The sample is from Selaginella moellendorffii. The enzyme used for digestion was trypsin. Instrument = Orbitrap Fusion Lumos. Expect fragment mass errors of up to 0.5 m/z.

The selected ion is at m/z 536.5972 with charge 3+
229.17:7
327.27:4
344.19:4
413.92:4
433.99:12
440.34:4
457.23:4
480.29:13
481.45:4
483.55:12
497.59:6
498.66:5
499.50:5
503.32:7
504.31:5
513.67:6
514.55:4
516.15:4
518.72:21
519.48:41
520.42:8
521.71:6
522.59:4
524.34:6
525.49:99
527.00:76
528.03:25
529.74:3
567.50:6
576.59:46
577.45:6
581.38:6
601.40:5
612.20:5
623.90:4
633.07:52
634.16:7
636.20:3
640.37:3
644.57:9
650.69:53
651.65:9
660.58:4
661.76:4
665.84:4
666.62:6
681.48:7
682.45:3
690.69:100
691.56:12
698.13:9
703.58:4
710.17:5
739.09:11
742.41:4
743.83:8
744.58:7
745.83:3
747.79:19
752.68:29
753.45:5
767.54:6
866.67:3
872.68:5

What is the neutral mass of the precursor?
First m/z − 1.00728, then × 3: 1606.770 Da.

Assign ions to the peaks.
480.29 is y4; 581.38 is y5 +T; 433.99 is y8^2+ +VDA; 483.55 is y9^2+ +V; 518.72 is y10^2+ +A; 576.59 is y11^2+ +D; 633.07 is y12^2+ +L; 690.69 is y13^2+ +D; 747.79 is y14^2+ +N; 229.17 is b2 +NN; 344.19 is b3 +D; 457.23 is b4 +L; 742.41 is b7 +DAV; 481.45 is y4 isotope

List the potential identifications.
1. NNDLDAVVDATPAHR	0.99

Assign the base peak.
At m/z 690.69 the ion is y13^2+, which denotes the last 13 residues (DLDAVVDATPAHR), charge 2+.

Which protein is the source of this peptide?
Uncharacterized protein (SELMODRAFT_166437, D8QYR7), residues 50 to 64; number of other genes with the same peptide: 1.